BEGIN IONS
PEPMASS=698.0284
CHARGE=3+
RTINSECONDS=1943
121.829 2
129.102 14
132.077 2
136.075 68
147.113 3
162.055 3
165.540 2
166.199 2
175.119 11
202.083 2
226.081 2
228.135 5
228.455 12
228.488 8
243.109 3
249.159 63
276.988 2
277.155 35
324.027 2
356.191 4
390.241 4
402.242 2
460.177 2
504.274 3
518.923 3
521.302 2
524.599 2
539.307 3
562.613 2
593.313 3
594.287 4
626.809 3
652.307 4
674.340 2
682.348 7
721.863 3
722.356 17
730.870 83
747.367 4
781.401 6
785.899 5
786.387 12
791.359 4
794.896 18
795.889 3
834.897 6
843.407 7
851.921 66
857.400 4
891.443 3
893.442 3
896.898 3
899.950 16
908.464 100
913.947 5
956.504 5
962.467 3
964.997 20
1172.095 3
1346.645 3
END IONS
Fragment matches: 175.119 -> y1 +R, 402.242 -> y3 +QV, 539.307 -> y4 +H, 781.401 -> y6 +NQ, 682.348 -> y11++, 730.870 -> y12++ +P, 794.896 -> y13++ +Q, 851.921 -> y14++ +N, 908.464 -> y15++ +L, 964.997 -> y16++ +L, 277.155 -> b2 +YL, 390.241 -> b3 +L, 504.274 -> b4 +N, 1346.645 -> y11-NH3, 721.863 -> y12-H2O++, 722.356 -> y12-NH3++, 785.899 -> y13-H2O++, 786.387 -> y13-NH3++, 843.407 -> y14-NH3++, 899.950 -> y15-NH3++, 956.504 -> y16-NH3++, 249.159 -> a2, 228.135 -> int LN, 243.109 -> int NQ, 356.191 -> int LNQ, 136.075 -> imm. Y
Putative IDs:
  YLLNQPPREAENQHQVR (confidence 99%)
Elemental formula: C90H142N30O28 | Monoisotopic mass: 2091.0610 Da | Error: +1.1 ppm | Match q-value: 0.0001 | Protein: Long-chain fatty acid transport protein 4 (SLC27A4, Q6P1M0) | Location: 340-356 | Taxon: Homo sapiens | Observed mass: 2091.063 Da | Order not fixed by the main ion series: P7-E11, N12-Q13, Q15-V16

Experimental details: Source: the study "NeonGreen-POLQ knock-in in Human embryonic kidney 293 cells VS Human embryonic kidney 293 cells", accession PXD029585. Species sampled: Homo sapiens. Sample details: strain: HEK-293T; material: nuclear extract; extract: mNeonGreen-Trap immunoprecipitation. Protein cleavage by trypsin. The measurements used Orbitrap Exploris 480 as the mass spectrometer and HCD for fragmentation.